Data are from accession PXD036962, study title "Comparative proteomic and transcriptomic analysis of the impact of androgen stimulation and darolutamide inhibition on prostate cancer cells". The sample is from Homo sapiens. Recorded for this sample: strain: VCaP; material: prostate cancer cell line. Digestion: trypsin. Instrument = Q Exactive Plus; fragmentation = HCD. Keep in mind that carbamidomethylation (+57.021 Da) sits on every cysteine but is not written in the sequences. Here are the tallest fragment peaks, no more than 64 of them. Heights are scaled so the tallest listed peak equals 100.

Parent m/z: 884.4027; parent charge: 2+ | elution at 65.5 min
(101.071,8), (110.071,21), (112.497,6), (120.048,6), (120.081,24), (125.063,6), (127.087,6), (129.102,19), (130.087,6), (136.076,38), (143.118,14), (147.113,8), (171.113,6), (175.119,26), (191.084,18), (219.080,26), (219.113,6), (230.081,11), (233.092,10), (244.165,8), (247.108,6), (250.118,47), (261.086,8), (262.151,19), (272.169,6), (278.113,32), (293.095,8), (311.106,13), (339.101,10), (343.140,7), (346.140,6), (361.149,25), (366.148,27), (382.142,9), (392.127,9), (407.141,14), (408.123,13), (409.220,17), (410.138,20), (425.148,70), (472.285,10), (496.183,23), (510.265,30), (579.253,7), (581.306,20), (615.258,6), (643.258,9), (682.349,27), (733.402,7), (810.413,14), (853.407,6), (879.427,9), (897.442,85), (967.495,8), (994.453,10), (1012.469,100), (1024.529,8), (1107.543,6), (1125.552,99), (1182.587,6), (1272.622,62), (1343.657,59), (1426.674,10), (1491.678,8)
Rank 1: NYM[Oxidation]AFLDSQTATFSR
How sure: 99%
Modifications: oxidation on M3
Formula: C77H114N20O26S
Calculated monoisotopic mass: 1766.7934 Da
Mass error: -1.4 ppm
Explained intensity: 79%
Cleavages seen: 13 of 14
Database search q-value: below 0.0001
Labelled peaks: y1 (175.12) | y2 (262.15) | y3 (409.22) | y4 (510.27) | y5 (581.31) | y6 (682.35) | y7 (810.41) | y8 (897.44) | y9 (1012.47) | y10 (1125.55) | y11 (1272.62) | y12 (1343.66) | b2 (278.11) | b3 (425.15) | b4 (496.18) | b5 (643.26) | y8-H2O (879.43) | y9-H2O (994.45) | y10-H2O (1107.54) | b2-NH3 (261.09) | b3-CH4SO (361.15) | b3-H2O (407.14) | b3-NH3 (408.12) | b5-CH4SO (579.25) | a2 (250.12) | a5 (615.26) | int. M[Oxidation]A-CO (191.08) | int. M[Oxidation]A (219.08) | int. AF (219.11) | int. YM[Oxidation] (311.11) | int. M[Oxidation]AF (366.15) | int. YM[Oxidation]A (382.14) | imm. Q (101.07) | imm. F (120.08) | imm. Y (136.08)